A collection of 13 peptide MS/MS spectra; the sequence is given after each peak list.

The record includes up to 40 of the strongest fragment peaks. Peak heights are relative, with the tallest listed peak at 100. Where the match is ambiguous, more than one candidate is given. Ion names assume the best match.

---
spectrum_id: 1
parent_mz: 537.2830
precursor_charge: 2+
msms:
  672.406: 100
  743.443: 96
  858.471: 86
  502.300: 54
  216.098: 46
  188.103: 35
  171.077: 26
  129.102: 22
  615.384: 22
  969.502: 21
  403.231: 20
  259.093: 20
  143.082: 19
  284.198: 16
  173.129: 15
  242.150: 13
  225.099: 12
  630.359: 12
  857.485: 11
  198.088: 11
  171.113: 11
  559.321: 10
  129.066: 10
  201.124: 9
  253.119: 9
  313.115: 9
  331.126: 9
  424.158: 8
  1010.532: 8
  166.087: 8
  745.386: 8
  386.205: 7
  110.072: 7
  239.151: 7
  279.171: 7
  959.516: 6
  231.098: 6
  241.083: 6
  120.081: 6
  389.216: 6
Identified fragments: 403.231 y(3) +RDL, 502.300 y(4) +V, 615.384 y(5) +I, 672.406 y(6) +G, 743.443 y(7) +A, 858.471 y(8) +N[Deamidated], 959.516 y(9) +T, 216.098 b(2) +NT, 331.126 b(3) +N[Deamidated], 386.205 y(3)-NH3, 198.088 b(2)-H2O, 313.115 b(3)-H2O, 188.103 a(2), 129.066 internal AG, 171.113 internal GI, 242.150 internal AGI
Likeliest peptide: NTN[Deamidated]AGIVRDL, probability 0.99

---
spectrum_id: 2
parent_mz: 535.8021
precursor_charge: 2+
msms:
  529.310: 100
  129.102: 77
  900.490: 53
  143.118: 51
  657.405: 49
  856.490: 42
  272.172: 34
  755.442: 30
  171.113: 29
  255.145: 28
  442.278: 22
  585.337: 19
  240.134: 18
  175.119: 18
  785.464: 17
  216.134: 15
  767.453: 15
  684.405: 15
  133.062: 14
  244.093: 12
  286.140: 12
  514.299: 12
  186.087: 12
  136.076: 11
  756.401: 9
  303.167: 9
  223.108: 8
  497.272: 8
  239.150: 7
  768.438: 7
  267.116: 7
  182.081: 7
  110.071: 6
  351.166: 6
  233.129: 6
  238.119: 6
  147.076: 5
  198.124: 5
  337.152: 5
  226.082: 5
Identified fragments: 175.119 y(1) +R, 272.172 y(2) +P, 442.278 y(4) +GI, 529.310 y(5) +S, 657.405 y(6) +K, 785.464 y(7) +Q, 900.490 y(8) +D, 171.113 b(2) +GI, 286.140 b(3) +D, 255.145 y(2)-NH3, 767.453 y(7)-H2O, 768.438 y(7)-NH3, 143.118 a(2), 198.124 internal KS-H2O, 216.134 internal KS, 244.093 internal DQ
Likeliest peptide: GIDQKSGIPR, probability 0.99

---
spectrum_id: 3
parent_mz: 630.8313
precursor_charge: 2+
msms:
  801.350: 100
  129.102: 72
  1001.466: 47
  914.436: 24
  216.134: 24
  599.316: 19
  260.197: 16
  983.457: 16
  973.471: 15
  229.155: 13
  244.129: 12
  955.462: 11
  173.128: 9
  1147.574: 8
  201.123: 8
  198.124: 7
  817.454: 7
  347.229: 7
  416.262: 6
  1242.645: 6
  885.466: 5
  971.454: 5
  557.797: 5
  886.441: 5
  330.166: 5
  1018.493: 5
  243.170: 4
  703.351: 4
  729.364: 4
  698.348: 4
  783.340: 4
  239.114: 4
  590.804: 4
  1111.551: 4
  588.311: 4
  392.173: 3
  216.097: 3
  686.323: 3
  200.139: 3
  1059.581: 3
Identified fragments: 260.197 y(2) +KL, 347.229 y(3) +S, 216.097 b(3) +GGT, 686.323 b(8), 801.350 b(9) +D, 914.436 b(10) +L, 1001.466 b(11) +S, 243.170 y(2)-NH3, 783.340 b(9)-H2O, 392.173 b(9)-H2O²⁺, 983.457 b(11)-H2O, 1111.551 b(12)-H2O, 886.441 a(10), 973.471 a(11), 173.128 internal LS-CO, 198.124 internal SK-H2O, 201.123 internal LS, 216.134 internal SK
Likeliest peptide: GGTARGEGDLSKL, probability 0.90

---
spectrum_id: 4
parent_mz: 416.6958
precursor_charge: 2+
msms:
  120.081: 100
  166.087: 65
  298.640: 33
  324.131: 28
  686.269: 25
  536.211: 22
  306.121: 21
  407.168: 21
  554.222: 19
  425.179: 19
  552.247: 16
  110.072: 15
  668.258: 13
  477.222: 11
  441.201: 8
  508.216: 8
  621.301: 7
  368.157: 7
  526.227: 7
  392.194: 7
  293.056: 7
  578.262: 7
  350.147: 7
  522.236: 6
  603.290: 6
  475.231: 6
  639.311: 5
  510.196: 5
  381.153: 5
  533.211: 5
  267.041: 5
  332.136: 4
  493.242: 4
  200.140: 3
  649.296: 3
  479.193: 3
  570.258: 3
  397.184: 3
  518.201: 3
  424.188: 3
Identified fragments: 166.087 y(1) +F, 324.131 b(3) +GEH, 425.179 b(4) +T, 554.222 b(5) +E, 306.121 b(3)-H2O, 407.168 b(4)-H2O, 536.211 b(5)-H2O, 649.296 b(6)-H2O, 397.184 a(4), 526.227 a(5), 350.147 internal EHT-H2O, 368.157 internal EHT, 110.072 Imm-H, 120.081 Imm-F
Likeliest peptide: GEHTELF, probability 0.98

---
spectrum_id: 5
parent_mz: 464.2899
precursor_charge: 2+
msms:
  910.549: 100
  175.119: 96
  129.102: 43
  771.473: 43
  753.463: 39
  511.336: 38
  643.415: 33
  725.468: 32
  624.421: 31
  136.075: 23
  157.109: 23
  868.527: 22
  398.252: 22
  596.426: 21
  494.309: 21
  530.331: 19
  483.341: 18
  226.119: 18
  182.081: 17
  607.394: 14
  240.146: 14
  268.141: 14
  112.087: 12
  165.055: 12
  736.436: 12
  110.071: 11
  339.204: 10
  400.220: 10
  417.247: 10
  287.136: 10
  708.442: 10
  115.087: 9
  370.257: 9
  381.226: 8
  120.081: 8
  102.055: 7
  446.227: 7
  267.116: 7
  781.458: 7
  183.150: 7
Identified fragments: 175.119 y(1) +R, 417.247 y(3) +LE, 530.331 y(4) +I, 643.415 y(5) +I, 771.473 y(6) +Q, 398.252 b(3) +RQI, 511.336 b(4) +I, 624.421 b(5) +L, 753.463 b(6) +E, 157.109 y(1)-H2O, 287.136 y(2)-NH3, 400.220 y(3)-NH3, 268.141 b(2)-NH3, 381.226 b(3)-NH3, 494.309 b(4)-NH3, 607.394 b(5)-NH3, 736.436 b(6)-NH3, 370.257 a(3), 483.341 a(4), 596.426 a(5), 725.468 a(6), 102.055 Imm-E, 112.087 Imm-R-NH3
Likeliest peptide: RQIILER, probability 0.99

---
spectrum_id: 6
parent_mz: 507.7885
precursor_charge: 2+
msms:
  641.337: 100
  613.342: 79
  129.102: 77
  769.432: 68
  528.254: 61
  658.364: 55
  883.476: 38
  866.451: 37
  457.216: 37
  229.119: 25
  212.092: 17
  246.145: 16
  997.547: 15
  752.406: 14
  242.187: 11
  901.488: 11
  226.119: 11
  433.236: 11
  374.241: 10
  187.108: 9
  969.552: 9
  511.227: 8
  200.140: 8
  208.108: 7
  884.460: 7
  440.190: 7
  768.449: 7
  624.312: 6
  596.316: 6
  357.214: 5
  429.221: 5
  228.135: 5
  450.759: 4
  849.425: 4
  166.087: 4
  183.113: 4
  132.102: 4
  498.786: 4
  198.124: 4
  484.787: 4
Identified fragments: 132.102 y(1) +L, 246.145 y(2) +N, 374.241 y(3) +K, 457.216 b(4), 528.254 b(5) +A, 641.337 b(6) +L, 769.432 b(7) +K, 883.476 b(8) +N, 228.135 y(2)-H2O, 229.119 y(2)-NH3, 357.214 y(3)-NH3, 440.190 b(4)-NH3, 511.227 b(5)-NH3, 624.312 b(6)-NH3, 752.406 b(7)-NH3, 866.451 b(8)-NH3, 433.236 b(8)-H2O²⁺, 429.221 a(4), 613.342 a(6), 498.786 precursor-H2O²⁺, 242.187 internal LK
Likeliest peptide: RGNEALKNL, probability 0.99

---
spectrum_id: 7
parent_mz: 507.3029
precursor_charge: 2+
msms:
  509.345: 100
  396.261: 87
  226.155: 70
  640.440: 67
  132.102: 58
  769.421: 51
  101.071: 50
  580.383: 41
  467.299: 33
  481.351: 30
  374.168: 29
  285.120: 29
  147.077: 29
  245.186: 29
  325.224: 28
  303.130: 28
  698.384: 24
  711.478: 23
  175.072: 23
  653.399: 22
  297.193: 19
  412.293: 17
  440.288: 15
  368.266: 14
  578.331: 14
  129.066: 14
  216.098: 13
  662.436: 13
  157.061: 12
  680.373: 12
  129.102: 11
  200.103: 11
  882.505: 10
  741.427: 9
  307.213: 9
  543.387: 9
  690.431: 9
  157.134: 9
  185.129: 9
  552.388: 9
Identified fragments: 132.102 y(1) +L, 245.186 y(2) +L, 543.387 y(5) +KVA, 640.440 y(6) +P, 711.478 y(7) +A, 175.072 b(2) +SS, 303.130 b(3) +Q, 374.168 b(4) +A, 698.384 b(7) +PKV, 769.421 b(8) +A, 882.505 b(9) +L, 157.061 b(2)-H2O, 285.120 b(3)-H2O, 680.373 b(7)-H2O, 147.077 a(2), 741.427 a(8), 297.193 internal APK, 325.224 internal PKV, 396.261 internal APKV, 412.293 internal KVAL, 509.345 internal PKVAL, 101.071 Imm-Q
Likeliest peptide: SSQAPKVALL, probability 0.99

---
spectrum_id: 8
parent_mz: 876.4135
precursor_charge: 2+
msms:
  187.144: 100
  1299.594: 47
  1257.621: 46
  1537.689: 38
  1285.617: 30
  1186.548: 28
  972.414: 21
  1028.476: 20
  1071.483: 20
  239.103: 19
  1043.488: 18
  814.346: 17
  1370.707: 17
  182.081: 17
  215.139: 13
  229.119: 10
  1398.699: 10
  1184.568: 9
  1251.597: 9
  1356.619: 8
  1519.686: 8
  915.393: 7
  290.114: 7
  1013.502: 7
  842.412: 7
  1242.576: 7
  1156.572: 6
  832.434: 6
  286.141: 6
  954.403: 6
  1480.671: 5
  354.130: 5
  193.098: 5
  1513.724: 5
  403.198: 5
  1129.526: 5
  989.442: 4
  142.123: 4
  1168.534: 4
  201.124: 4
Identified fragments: 182.081 y(1) +Y, 239.103 y(2) +G, 354.130 y(3) +D, 1251.597 y(12), 1480.671 y(15) +GGD, 1537.689 y(16) +G, 215.139 b(2) +TI, 842.412 b(9), 1028.476 b(11) +AD, 1129.526 b(12) +T, 1186.548 b(13) +G, 1285.617 b(14) +V, 1398.699 b(15) +L, 1513.724 b(16) +D, 1519.686 y(16)-H2O, 1168.534 b(13)-H2O, 187.144 a(2), 1257.621 a(14), 1370.707 a(15), 201.124 internal LD-CO, 229.119 internal LD, 286.141 internal LDG
Likeliest peptide: TIGGGDANRADTGVLDGY, probability 0.99

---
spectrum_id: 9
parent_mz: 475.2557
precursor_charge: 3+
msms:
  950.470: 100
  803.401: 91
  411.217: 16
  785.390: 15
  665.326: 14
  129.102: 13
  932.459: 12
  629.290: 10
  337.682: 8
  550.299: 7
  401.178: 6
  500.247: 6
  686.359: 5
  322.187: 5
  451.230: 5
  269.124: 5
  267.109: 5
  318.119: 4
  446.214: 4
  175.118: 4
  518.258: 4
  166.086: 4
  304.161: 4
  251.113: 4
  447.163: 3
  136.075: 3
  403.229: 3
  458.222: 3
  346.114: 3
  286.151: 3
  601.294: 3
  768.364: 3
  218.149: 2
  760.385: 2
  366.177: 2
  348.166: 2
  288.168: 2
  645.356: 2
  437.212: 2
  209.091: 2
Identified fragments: 218.149 y(2) +AK, 645.356 y(6), 760.385 y(7) +D, 267.109 b(2) +HE, 366.177 b(3) +V, 129.102 y(1)-H2O, 458.222 y(4)-NH3, 348.166 b(3)-H2O, 288.168 b(5)-H2O²⁺
Likeliest peptide: HEVKVADGLQEAK, probability 0.90

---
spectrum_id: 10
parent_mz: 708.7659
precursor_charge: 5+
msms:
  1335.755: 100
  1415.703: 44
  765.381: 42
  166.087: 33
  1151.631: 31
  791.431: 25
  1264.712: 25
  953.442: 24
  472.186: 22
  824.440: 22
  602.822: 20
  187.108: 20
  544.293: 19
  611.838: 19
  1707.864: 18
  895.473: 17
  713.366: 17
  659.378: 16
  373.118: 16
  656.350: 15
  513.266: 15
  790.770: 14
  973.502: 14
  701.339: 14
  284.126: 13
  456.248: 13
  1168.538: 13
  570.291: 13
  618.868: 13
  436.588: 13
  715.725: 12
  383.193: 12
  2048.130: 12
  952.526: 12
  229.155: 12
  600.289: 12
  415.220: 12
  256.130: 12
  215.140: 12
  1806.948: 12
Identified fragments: 166.087 y(1) +F, 765.381 y(7), 383.193 y(7)²⁺, 953.442 y(9) +GM, 1168.538 y(11) +NT, 973.502 y(18)²⁺, 656.350 b(6), 824.440 b(8) +PA, 952.526 b(9) +K, 1151.631 b(12) +AGA, 1264.712 b(13) +I, 1335.755 b(14) +A, 1707.864 b(17) +PC[Carbamidomethyl]D, 1806.948 b(18) +V, 2048.130 b(20) +KL, 715.725 b(21)³⁺ +P, 790.770 b(23)³⁺ +PQ, 659.378 b(14)-H2O²⁺, 284.126 internal GPE, 373.118 internal PC[Carbamidomethyl]D, 456.248 internal PEKT, 472.186 internal PC[Carbamidomethyl]DV, 713.366 internal PC[Carbamidomethyl]DVKL
Likeliest peptide: ENRKGAPAKAGAIAPC[Carbamidomethyl]DVKLPPQNTGMGPEKTSF at M+2, probability 0.90

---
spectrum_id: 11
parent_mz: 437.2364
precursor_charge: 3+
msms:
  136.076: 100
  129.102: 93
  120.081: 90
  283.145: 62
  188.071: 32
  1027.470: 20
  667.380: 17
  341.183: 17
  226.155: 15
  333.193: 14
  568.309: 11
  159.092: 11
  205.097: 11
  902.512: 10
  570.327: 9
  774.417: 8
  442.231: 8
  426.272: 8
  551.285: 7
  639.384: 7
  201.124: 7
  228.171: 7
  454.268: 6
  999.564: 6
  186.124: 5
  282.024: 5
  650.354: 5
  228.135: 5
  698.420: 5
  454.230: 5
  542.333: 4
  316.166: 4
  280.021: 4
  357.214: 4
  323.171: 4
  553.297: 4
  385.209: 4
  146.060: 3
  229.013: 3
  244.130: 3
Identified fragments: 205.097 y(1) +W, 333.193 y(2) +K, 774.417 y(6), 902.512 y(7) +K, 999.564 y(8) +P, 316.166 y(2)-NH3, 283.145 a(2), 226.155 internal PK, 228.135 internal IN, 228.171 internal VK, 244.130 internal KD, 341.183 internal PKD, 357.214 internal KDI, 442.231 internal DINV, 454.268 internal PKDI, 568.309 internal PKDIN, 667.380 internal PKDINV, 120.081 Imm-F, 136.076 Imm-Y, 159.092 Imm-W
Likeliest peptide: FYPKDINVKW, probability 0.95

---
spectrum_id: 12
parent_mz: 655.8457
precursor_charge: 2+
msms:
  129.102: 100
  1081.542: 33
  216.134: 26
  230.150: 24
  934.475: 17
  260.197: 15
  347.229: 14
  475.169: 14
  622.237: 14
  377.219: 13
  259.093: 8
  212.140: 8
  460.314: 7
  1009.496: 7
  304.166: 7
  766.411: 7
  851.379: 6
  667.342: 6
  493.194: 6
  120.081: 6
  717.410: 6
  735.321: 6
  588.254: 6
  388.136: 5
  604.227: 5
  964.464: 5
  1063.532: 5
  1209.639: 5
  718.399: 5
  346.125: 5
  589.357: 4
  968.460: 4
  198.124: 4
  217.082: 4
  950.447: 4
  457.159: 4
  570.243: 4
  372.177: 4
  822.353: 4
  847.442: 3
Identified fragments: 260.197 y(2) +KL, 347.229 y(3) +S, 460.314 y(4) +I, 589.357 y(5) +E, 718.399 y(6) +E, 847.442 y(7) +E, 934.475 y(8) +S, 1081.542 y(9) +F, 1209.639 y(10) +K, 230.150 b(2) +TK, 377.219 b(3) +F, 851.379 b(7), 964.464 b(8) +I, 1063.532 y(9)-H2O, 212.140 b(2)-H2O, 346.125 internal SEE, 372.177 internal EEI, 388.136 internal EEE, 475.169 internal SEEE, 493.194 internal FSEE, 120.081 Imm-F
Likeliest peptide: TKFSEEEISKL, probability 0.99

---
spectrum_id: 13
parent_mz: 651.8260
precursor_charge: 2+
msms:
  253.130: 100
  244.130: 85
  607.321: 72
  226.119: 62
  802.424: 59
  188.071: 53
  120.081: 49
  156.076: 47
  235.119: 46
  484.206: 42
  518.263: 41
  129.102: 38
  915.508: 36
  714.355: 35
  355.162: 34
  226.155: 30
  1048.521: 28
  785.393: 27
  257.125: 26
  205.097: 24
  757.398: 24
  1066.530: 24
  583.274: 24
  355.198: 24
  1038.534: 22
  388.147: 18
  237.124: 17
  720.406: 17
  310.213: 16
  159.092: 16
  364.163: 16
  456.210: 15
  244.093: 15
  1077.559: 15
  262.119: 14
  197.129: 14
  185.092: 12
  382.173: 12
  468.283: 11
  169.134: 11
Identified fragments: 237.124 y(2) +FA, 518.263 y(5) +PPS, 802.424 y(8) +GRA, 915.508 y(9) +I, 388.147 b(4), 714.355 b(7) +IGR, 785.393 b(8) +A, 1066.530 b(11) +PPS, 484.206 b(5)-NH3, 1048.521 b(11)-H2O, 757.398 a(8), 1038.534 a(11), 120.081 Imm-F
Likeliest peptide: SGNEIGRAPPSFA, probability 0.90

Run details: Organism: Caenorhabditis elegans. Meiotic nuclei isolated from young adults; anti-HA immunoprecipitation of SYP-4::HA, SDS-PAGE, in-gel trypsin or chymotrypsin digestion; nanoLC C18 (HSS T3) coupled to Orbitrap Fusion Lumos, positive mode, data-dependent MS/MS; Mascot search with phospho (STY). The proteins were cleaved with chymotrypsin.